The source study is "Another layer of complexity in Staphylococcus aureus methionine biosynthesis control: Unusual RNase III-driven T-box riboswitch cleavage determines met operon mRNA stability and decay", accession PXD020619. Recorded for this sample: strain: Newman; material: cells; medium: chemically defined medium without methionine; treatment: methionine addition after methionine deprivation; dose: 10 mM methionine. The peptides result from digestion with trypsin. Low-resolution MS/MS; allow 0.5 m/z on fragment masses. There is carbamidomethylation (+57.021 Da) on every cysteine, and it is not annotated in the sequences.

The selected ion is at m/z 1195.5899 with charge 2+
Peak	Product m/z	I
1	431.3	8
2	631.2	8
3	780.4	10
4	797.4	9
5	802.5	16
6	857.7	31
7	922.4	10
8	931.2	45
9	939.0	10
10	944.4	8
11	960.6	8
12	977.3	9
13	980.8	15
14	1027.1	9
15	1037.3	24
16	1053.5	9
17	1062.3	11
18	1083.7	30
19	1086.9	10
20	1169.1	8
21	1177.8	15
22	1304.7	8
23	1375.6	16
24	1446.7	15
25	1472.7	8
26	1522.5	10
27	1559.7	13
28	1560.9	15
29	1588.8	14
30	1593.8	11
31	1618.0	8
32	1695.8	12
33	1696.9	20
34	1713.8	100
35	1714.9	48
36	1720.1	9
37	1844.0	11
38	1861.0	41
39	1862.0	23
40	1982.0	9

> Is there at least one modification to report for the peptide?
Yes, a heavy SILAC label on R13 and a heavy SILAC label on K21.

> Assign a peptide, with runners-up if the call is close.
{"FAVLVFPGSNCDR[Label:13C(6)15N(4)]DMFNAAIK[Label:13C(6)15N(2)]": "very strong"}

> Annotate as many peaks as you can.
b4: 431.3
y13++: 780.4
y7: 802.5
y15++: 857.7
y16++: 931.2
y17++: 980.8
y18++: 1037.3
b19++: 1062.3
y9: 1083.7
y19++: 1086.9
y12: 1472.7
y13: 1559.7
a14: 1560.9
b14: 1588.8
y15-H2O: 1695.8
y15-NH3: 1696.9
y15: 1713.8
y15 13C: 1714.9
b15: 1720.1
y16-NH3: 1844.0
y16: 1861.0
y16 13C: 1862.0